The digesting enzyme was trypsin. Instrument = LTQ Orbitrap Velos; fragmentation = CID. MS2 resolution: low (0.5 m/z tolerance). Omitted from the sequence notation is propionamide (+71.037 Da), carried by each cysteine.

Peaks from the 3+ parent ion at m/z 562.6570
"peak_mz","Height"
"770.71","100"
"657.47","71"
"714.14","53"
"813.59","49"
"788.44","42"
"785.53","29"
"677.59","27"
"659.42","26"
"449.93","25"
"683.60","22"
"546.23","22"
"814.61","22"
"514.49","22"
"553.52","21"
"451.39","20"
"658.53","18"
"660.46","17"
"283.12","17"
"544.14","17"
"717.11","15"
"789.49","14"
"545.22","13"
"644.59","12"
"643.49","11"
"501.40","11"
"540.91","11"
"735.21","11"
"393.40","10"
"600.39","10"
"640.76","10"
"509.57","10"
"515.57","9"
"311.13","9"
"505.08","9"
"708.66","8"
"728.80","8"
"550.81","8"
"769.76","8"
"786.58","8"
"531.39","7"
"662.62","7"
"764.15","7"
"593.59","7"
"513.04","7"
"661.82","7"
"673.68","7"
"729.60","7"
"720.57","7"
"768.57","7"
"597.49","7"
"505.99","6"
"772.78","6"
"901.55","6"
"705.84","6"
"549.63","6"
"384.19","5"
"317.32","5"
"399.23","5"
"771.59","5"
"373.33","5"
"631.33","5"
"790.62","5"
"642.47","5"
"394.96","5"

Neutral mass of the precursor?
The neutral mass is 1684.949 Da, from (m/z − 1.00728) × 3.

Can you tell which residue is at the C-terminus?
It is lysine (K).

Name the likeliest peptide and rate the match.
AAQQFLEIQGVQLLK
ID confidence: 99%

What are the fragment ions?
373.33 = y3 +LLK, 501.40 = y4 +Q, 600.39 = y5 +V, 657.47 = y6 +G, 785.53 = y7 +Q, 393.40 = y7++, 449.93 = y8++ +I, 514.49 = y9++ +E, 644.59 = y11++ +FL, 708.66 = y12++ +Q, 399.23 = b4, 546.23 = b5 +F, 659.42 = b6 +L, 788.44 = b7 +E, 901.55 = b8 +I, 451.39 = b8++, 544.14 = b10++ +QG, 714.14 = b13++ +VQL, 770.71 = b14++ +L, 658.53 = y6 13C, 786.58 = y7 13C, 789.49 = b7 13C